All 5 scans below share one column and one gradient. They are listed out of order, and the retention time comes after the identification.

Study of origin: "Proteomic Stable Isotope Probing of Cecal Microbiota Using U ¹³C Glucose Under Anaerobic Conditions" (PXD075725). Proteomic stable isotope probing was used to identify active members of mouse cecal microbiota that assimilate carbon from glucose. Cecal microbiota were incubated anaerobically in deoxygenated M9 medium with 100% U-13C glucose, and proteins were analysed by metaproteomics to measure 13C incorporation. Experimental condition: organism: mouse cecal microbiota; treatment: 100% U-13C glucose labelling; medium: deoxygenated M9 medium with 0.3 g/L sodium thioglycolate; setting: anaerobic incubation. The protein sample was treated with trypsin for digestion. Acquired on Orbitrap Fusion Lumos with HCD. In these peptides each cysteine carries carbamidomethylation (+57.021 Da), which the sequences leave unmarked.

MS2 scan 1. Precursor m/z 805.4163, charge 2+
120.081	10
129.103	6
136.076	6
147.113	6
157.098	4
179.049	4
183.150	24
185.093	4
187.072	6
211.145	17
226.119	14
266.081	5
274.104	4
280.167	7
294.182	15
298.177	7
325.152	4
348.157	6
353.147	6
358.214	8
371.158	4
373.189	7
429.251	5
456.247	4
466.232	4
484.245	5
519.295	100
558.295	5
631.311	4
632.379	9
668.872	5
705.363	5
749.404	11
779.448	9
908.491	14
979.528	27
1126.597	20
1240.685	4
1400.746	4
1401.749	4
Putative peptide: ADSPLFAEFIPQFK (confidence 99%)
Explained peaks: y1+ +K (147.11); y2+ +F (294.18); y4+ +PQ (519.30); y5+ +I (632.38); y6+ +F (779.45); y7+ +E (908.49); y8+ +A (979.53); y9+ +F (1126.60); y11++ +PL (668.87); b2+ +AD (187.07); b3+ +S (274.10); b4+ +P (371.16); b5+ +L (484.25); b6+ +F (631.31); y1-H2O+ (129.10); b4-H2O+ (353.15); b5-H2O+ (466.23); a5+ (456.25); internal SP-CO (157.10); internal PL-CO (183.15); internal SP (185.09); internal PL (211.15); internal PQ (226.12); internal SPL-H2O (280.17); internal SPL (298.18); internal FAE (348.16); internal PLF (358.21); internal PQF (373.19); internal PLFA (429.25); internal PLFAE (558.30); internal PLFAEF (705.36); Imm-F (120.08)
RT (min): 77.6

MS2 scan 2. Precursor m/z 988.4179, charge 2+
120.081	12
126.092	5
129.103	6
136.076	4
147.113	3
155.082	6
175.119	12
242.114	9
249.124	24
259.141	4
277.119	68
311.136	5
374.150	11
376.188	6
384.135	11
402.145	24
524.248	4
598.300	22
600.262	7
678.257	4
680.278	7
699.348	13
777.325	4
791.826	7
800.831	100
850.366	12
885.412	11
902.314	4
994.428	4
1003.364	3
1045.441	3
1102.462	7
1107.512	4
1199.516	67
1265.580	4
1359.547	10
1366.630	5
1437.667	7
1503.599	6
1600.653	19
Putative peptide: FEVPGSCPGCGETPYYR (confidence 99%)
Explained peaks: y1+ +R (175.12); y4+ +PYY (598.30); y5+ +T (699.35); y7+ +GE (885.41); y8+ +C (1045.44); y9+ +G (1102.46); y10+ +P (1199.52); y10++ (600.26); y11+ +C (1359.55); y11++ (680.28); y13+ +GS (1503.60); y14+ +P (1600.65); y14++ (800.83); y15++ +V (850.37); b2+ +FE (277.12); b3+ +V (376.19); b7+ (777.33); y14-H2O++ (791.83); a2+ (249.12); internal PG (155.08); internal PGS (242.11); internal PGSC (402.15); Imm-F (120.08); Imm-Y (136.08)
RT (min): 42.4

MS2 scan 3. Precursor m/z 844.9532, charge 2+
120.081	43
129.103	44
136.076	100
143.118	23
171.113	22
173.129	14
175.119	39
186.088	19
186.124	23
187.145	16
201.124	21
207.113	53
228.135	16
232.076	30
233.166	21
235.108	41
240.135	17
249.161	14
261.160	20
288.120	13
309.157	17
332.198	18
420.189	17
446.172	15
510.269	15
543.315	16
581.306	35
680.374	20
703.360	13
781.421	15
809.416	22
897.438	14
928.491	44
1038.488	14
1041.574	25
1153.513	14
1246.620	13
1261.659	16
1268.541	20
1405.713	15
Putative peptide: IGIGSGYIFETTFKR (confidence 98%)
Explained peaks: y1+ +R (175.12); y6+ (781.42); y7+ +F (928.49); y8+ +I (1041.57); y10+ +GY (1261.66); y12+ +GS (1405.71); y12++ (703.36); b2+ +IG (171.11); a2+ (143.12); internal GIG (228.14); Imm-F (120.08); Imm-Y (136.08)
RT (min): 57.9

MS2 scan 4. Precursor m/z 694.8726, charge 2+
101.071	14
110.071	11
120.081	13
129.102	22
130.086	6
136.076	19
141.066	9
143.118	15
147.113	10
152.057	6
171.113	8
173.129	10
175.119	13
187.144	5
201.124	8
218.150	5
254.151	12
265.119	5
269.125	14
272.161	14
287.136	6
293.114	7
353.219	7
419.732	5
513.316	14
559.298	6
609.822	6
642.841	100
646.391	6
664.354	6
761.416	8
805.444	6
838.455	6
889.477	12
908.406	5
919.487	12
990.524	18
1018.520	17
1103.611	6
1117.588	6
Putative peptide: GLTVEQDTQ[Deamidated]LRK (confidence 95%)
Explained peaks: y1+ +K (147.11); y5+ (646.39); y6+ +D (761.42); y7+ +Q (889.48); y8+ +E (1018.52); y9+ +V (1117.59); y9++ (559.30); y10++ +T (609.82); b2+ +GL (171.11); b3+ +T (272.16); y1-H2O+ (129.10); y1-NH3+ (130.09); b3-H2O+ (254.15); b4-H2O+ (353.22); a2+ (143.12); Imm-Q (101.07)
RT (min): 16.8

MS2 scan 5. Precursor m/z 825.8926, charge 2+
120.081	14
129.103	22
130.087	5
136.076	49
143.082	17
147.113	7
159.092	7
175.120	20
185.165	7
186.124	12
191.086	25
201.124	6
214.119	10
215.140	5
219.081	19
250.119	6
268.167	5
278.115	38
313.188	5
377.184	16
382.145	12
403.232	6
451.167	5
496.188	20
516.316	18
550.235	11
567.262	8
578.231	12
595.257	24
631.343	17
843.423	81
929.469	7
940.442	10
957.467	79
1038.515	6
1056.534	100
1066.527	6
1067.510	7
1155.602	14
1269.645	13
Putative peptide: SMYNVVNPDDIVER (confidence 99%)
Explained peaks: y1+ +R (175.12); y3+ +VE (403.23); y4+ +I (516.32); y5+ +D (631.34); y7+ +PD (843.42); y8+ +N (957.47); y9+ +V (1056.53); y10+ +V (1155.60); y11+ +N (1269.65); b2+ +SM (219.08); b3+ +Y (382.15); b4+ +N (496.19); b5+ +V (595.26); y8-NH3+ (940.44); b5-NH3+ (578.23); a2+ (191.09); a5+ (567.26); internal NV-CO (186.12); internal NV (214.12); internal YN-CO (250.12); internal YN (278.12); internal NVV (313.19); internal YNV (377.18); Imm-Y (136.08)
RT (min): 51.7